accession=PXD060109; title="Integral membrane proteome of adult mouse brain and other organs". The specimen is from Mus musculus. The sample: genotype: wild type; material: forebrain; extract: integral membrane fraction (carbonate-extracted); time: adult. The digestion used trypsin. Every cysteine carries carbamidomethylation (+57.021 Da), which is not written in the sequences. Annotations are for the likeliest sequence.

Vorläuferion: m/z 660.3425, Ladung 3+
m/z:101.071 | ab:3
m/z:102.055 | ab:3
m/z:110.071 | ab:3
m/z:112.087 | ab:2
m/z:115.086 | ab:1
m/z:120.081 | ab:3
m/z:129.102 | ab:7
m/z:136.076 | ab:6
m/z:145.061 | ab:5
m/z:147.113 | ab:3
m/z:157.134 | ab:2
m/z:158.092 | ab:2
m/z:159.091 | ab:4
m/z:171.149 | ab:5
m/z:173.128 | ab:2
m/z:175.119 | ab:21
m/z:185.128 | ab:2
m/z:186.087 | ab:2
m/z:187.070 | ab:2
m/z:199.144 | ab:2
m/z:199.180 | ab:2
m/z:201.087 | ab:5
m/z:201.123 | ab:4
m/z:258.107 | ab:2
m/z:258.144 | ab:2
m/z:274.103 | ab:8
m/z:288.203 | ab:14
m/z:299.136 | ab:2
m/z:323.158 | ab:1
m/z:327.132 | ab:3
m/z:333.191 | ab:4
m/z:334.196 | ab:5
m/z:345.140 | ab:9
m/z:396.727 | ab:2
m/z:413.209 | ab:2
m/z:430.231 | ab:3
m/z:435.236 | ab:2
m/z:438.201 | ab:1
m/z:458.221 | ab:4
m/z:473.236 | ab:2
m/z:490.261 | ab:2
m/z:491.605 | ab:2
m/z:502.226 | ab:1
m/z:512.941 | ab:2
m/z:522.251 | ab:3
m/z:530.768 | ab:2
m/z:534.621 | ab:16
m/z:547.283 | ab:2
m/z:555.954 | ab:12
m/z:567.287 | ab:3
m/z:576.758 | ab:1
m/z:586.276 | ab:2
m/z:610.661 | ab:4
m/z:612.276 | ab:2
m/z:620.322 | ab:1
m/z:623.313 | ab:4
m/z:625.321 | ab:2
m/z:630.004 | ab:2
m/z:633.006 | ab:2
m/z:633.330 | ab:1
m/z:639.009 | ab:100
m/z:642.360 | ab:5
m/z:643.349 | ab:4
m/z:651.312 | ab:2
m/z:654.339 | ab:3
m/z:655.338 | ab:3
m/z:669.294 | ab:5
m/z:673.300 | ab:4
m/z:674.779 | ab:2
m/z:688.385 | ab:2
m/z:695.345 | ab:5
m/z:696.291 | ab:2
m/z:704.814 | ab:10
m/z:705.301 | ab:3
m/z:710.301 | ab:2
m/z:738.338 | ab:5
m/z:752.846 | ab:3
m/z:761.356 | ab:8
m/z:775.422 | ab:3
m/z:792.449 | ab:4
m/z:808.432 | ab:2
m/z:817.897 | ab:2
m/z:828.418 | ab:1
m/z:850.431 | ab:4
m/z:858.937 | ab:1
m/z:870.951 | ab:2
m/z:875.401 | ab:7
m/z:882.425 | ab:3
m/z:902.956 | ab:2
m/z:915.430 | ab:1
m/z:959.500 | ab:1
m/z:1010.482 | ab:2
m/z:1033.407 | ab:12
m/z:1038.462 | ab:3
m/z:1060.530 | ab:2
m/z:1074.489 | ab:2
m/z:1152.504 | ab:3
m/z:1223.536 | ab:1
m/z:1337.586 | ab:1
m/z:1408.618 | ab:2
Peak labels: 175.119 [y1], 792.449 [y7], 396.727 [y7^2+], 555.954 [y14^3+], 199.144 [b2], 502.226 [b8^2+], 1074.489 [b9], 902.956 [b16^2+], 158.092 [y1-17], 688.385 [y6-17], 775.422 [y7-17], 882.425 [y15-17^2+], 171.149 [a2], 639.009 [p-64^3+], 654.339 [p-18^3+], 101.071 [Q immonium], 102.055 [E immonium], 112.087 [R-17 immonium], 120.081 [F immonium]
Proposed peptide: VVDEREQM[Oxidation]AISGGFIRR, fairly high
Elemental formula: C83H139N27O27S
Mass error: +0.1 ppm
Explained intensity: 39%
Cleavages seen: 6 of 16
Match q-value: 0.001
From protein: Synaptosomal-associated protein 25 (Snap25, P60879)
Residues: 120-136
Further peaks fit a co-eluting peptide: SGEAIIANANYHDTSPYR, 3+, precursor 660.31. Ions: 145.061 [b2], 274.103 [b3], 345.140 [b4], 435.236 [y3], 458.221 [b5], 623.313 [y5], 738.338 [y6], 875.401 [y7], 1038.462 [y8], 1152.504 [y9], 1223.536 [y10], 1337.586 [y11], 1408.618 [y12]